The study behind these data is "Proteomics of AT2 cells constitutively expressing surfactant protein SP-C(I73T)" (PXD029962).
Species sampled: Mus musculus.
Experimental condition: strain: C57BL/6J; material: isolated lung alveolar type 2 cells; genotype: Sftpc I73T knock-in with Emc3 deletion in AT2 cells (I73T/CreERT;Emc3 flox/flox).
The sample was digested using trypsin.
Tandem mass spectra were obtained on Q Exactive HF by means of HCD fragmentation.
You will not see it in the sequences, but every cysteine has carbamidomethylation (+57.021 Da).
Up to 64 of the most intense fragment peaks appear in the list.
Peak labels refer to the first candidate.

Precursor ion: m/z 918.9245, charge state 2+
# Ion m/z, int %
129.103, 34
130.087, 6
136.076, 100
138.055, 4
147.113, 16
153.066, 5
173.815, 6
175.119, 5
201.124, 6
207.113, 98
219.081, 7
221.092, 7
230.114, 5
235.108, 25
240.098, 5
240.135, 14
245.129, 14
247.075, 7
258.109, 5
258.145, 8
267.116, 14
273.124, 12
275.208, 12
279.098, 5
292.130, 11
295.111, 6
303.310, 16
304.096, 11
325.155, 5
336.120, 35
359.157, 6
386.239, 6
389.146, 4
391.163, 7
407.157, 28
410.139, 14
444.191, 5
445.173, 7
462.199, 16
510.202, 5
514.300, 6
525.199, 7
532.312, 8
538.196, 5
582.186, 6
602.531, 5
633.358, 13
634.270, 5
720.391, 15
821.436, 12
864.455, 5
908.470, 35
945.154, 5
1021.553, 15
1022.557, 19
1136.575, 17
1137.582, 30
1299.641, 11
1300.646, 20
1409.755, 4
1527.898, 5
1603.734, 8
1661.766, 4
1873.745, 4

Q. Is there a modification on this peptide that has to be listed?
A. No reportable modification.

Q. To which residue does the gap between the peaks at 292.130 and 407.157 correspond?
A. The gap comes to 115.027. The residue that fits is aspartate (D), residue mass 115.027.

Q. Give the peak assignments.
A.
* 136.076 = Y immonium
* 207.113 = a2
* 336.120 = internal-YGD
* 908.470 = y8
* 129.103 = y1-H2O
* 407.157 = b4
* 235.108 = b2
* 1022.557 = y9 13C
* 1136.575 = y10
* 147.113 = y1
* 720.391 = y6
* 1021.553 = y9
* 240.135 = internal-EK-H2O
* 410.139 = internal-DMY
* 267.116 = internal-MY-CO
* 633.358 = y5
* 821.436 = y7
* 275.208 = y2
* 1299.641 = y11
* 292.130 = b3
* 304.096 = internal-GDM
* 532.312 = y4
* 258.145 = internal-EK
* 221.092 = internal-YG
* 247.075 = internal-DM
* 219.081 = internal-DM-CO
* 130.087 = y1-NH3
* 359.157 = internal-TQE
* 514.300 = y4-H2O
* 386.239 = y3-H2O
* 295.111 = internal-MY
* 201.124 = internal-LS
* 538.196 = b5
* 258.109 = internal-QE
* 279.098 = internal-YD
* 230.114 = internal-TQ
* 240.098 = internal-QE-H2O
* 510.202 = a5
* 389.146 = b4-H2O

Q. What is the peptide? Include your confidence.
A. AYGDMYDLSTSTQEKK
Confidence: firm, 99%

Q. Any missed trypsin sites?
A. After K15; 1 in total.

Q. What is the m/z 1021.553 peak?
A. The signal at m/z 1021.553 is annotated y9: the last 9 residues (LSTSTQEKK), charge 1+.

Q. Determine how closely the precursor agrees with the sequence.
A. m/z (calc) = 918.9196; error = +5.3 ppm.